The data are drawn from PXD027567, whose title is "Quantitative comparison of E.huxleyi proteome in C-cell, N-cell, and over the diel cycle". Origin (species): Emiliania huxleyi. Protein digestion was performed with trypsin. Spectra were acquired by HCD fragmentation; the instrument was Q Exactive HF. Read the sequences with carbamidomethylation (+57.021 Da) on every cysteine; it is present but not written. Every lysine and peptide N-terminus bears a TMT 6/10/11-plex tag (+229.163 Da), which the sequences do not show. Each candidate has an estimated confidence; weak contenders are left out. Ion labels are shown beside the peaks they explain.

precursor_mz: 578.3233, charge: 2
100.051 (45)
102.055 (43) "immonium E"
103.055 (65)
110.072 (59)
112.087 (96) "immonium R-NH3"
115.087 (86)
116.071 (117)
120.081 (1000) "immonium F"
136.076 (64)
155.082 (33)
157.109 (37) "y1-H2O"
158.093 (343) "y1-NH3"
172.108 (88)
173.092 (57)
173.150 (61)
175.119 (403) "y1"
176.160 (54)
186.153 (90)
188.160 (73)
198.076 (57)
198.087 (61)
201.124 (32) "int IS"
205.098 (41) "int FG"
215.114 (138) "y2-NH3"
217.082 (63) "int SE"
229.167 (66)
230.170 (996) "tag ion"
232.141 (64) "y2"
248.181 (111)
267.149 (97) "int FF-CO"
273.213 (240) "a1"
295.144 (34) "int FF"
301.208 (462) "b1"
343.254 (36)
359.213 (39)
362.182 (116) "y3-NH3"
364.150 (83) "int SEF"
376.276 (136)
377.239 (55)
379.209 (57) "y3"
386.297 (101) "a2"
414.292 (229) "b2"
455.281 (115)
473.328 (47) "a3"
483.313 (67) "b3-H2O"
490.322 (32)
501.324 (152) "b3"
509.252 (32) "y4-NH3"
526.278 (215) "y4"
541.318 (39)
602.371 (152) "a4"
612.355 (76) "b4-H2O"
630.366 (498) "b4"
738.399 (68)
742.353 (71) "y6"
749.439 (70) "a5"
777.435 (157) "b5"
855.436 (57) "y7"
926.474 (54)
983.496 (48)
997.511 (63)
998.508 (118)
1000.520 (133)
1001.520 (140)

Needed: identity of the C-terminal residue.
Arginine (R).

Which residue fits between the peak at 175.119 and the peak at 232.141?
The step is 57.022; glycine (G) has residue mass 57.021 and matches it.

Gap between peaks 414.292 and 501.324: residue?
The observed gap, 87.032, agrees with the residue mass of serine (S), 87.032.

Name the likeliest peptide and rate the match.
AISEFFGR
Match confidence: firm, 99%

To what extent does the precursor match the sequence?
+2.9 ppm, based on a calculated m/z of 578.3216.